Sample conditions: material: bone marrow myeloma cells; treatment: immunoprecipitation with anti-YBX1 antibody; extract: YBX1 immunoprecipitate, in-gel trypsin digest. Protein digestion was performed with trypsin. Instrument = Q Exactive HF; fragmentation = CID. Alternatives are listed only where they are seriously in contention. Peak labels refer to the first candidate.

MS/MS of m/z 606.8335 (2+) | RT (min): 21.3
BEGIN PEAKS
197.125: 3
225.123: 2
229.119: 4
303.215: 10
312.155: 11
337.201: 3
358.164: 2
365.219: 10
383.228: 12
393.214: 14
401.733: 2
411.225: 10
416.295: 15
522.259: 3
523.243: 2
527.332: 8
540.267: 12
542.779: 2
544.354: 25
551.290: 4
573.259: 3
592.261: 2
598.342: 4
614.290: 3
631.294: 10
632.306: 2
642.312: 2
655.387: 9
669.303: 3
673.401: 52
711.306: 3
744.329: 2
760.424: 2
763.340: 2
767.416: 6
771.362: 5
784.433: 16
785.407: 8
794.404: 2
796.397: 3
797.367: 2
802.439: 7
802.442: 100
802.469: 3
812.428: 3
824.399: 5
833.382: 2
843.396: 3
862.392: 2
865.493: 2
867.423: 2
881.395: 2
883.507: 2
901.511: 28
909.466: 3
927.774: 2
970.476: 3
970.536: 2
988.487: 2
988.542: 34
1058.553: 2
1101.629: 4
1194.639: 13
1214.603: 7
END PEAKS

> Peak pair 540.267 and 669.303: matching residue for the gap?
Delta = 129.036; match: glutamate (E) (residue mass 129.043).

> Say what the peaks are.
y2 +KR (303.215), y3 +I (416.295), y4 +Q (544.354), y5 +E (673.401), y5++ (337.201), y6 +E (802.442), y7 +V (901.511), y8 +S (988.542), y9 +L (1101.629), b2 +(-18.01)-EL (225.123), b3 +S (312.155), b4 +V (411.225), b5 +E (540.267), b6 +E (669.303), b7 +Q (797.367), y4-NH3 (527.332), y5-H2O (655.387), y6-H2O (784.433), y6-NH3 (785.407), y7-H2O (883.507), y8-H2O (970.536), b4-H2O (393.214), b5-H2O (522.259), a2 (197.125), a4 (383.228), int VE (229.119), int VEE (358.164)

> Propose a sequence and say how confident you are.
(-18.01)-ELSVEEQIKR (90%)

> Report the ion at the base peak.
The identity of the m/z 802.442 peak is y6: the last 6 residues (EEQIKR), charge 1+.

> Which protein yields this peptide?
LIM domain and actin-binding protein 1 (Lima1, Q9ERG0), residues 733 to 742.

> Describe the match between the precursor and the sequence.
Calculated m/z 606.8328 implies an error of +1.2 ppm.

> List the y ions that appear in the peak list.
y2, y3, y4, y5, y6, y7, y8 and y9.